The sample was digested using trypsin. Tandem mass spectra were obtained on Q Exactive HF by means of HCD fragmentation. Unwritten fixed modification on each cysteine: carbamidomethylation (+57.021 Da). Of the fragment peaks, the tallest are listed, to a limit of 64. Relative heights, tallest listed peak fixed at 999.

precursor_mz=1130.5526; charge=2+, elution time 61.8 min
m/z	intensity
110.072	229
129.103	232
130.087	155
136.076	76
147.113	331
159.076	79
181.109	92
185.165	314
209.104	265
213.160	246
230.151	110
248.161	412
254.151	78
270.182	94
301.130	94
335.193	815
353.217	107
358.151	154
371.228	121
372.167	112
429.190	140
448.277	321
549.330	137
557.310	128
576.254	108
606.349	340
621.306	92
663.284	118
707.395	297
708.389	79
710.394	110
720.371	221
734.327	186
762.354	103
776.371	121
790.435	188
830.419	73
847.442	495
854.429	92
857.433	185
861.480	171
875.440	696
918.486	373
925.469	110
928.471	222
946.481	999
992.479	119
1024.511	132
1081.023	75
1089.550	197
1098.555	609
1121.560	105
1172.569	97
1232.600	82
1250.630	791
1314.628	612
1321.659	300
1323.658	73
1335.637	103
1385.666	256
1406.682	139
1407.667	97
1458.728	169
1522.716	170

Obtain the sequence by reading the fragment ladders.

Precursor m/z 1130.5526 at 2+ works out to 2259.091 Da neutral mass.

Beginning at water plus a proton (19.018), read the y ions from the C-terminus:
y1 147.113: +128.095 = K
y2 248.161: +101.048 = T
y3 335.193: +87.032 = S
y4 448.277: +113.084 = L/I
y5 549.330: +101.053 = T
y6 606.349: +57.019 = G
y7 707.395: +101.046 = T
y8 854.429: +147.034 = M(+15.99)
y9 925.469: +71.040 = A
y 1314.628: +389.159 = an open gap
y 1385.666: +71.038 = A
y 1522.716: +137.050 = H
Gap between the last y ion and the whole peptide (MH+): 737.38 = an open gap

The b ladder begins at 1.007 (a proton) and is read from the N-terminus:
b2 213.160: +212.153 = possibly L/I + V
b3 270.182: +57.022 = G
b4 371.228: +101.046 = T
b 875.440: +504.212 = an open gap
b 946.481: +71.041 = A
b 1172.569: +226.088 = possibly E + P
b 1335.637: +163.068 = Y
b 1406.682: +71.045 = A

From b 371.228, y 1522.716 and the neutral mass: 367.16 = an open gap

These steps get as far as <212.153>GT<367.16>HA<226.088>YAM(ox)TGTLSTK, leaving the gaps open. Each L may be isoleucine.

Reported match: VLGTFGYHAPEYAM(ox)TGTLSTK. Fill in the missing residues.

Gap 212.153 -> VL (212.152)
Gap 367.16 -> FGY (367.153)
Gap 226.088 -> PE (226.095)
Its calculated mass is 2259.088 Da, and the precursor gives 2259.091.

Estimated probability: 99%
Peak assignments: 110.072 immonium H | 129.103 y1-18 | 130.087 y1-17 | 136.076 immonium Y | 147.113 y1 | 159.076 internal GT | 181.109 internal HA-28 | 185.165 a2 | 209.104 internal HA | 213.160 b2 | 230.151 y2-18 | 248.161 y2 | 270.182 b3 | 301.130 internal YH | 335.193 y3 | 353.217 b4-18 | 358.151 internal GYH | 371.228 b4 | 372.167 internal YHA | 429.190 internal GYHA | 448.277 y4 | 549.330 y5 | 557.310 b6-18 | 606.349 y6 | 707.395 y7 | 720.371 b7-18 | 790.435 y8-64 | 854.429 y8 | 857.433 b8-18 | 875.440 b8 | 918.486 a9 | 925.469 y9 | 928.471 b9-18 | 946.481 b9 | 1081.023 y20(2+) | 1098.555 parent-64(2+) | 1172.569 b11 | 1250.630 y12-64 | 1314.628 y12 | 1321.659 y13-64 | 1335.637 b12 | 1385.666 y13 | 1406.682 b13 | 1458.728 y14-64 | 1522.716 y14